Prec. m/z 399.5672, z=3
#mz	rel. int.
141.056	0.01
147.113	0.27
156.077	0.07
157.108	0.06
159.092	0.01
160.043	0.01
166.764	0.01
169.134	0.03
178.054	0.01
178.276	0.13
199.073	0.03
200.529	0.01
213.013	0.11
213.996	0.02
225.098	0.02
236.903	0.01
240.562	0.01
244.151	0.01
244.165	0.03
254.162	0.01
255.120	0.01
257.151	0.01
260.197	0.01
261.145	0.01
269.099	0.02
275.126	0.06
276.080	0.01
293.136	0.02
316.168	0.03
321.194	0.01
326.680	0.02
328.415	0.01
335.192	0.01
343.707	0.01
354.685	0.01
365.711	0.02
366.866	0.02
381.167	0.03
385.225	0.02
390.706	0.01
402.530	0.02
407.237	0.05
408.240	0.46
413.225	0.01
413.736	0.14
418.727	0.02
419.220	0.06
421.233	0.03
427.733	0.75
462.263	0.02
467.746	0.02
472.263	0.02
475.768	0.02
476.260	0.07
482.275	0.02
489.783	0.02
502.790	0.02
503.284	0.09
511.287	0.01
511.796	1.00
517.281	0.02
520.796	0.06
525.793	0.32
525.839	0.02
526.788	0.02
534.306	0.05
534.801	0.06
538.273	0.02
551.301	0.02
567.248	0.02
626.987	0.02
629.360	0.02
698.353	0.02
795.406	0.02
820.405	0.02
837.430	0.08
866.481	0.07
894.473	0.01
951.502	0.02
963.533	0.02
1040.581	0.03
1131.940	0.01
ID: RPSARTQGPVK - 0.99
Chemical formula: C50H89N19O15 | Backbone bonds with an ion: 7 of 10 | Protein match: Protein transport protein Sec16A (SEC16A, O15027) | Residues: 707-717 | Species: Homo sapiens | Observed mass: 1195.680 Da
Ions assigned: y(1) (147.113); y(6) (629.360); y(10) (1040.581); y(10)^2 (520.796); b(2) (254.162); b(6)^2 (335.192); b(8)^2 (427.733); b(9) (951.502); b(9)^2 (476.260); b(10)^2 (525.793); y(5)-17 (511.287); y(10)-18^2 (511.796); b(5)-17 (551.301); b(6)-17^2 (326.680); b(7)-17^2 (390.706); b(8)-17 (837.430); b(8)-18^2 (418.727); b(8)-17^2 (419.220); b(9)-17^2 (467.746); b(10)-17^2 (517.281)

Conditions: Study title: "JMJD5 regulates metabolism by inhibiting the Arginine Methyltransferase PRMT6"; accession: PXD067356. The study covers Homo sapiens and Mus musculus. The sample: genotype: JMJD5 wild type. The sample was digested using trypsin. Spectra were acquired by HCD fragmentation; the instrument was Orbitrap Fusion Lumos.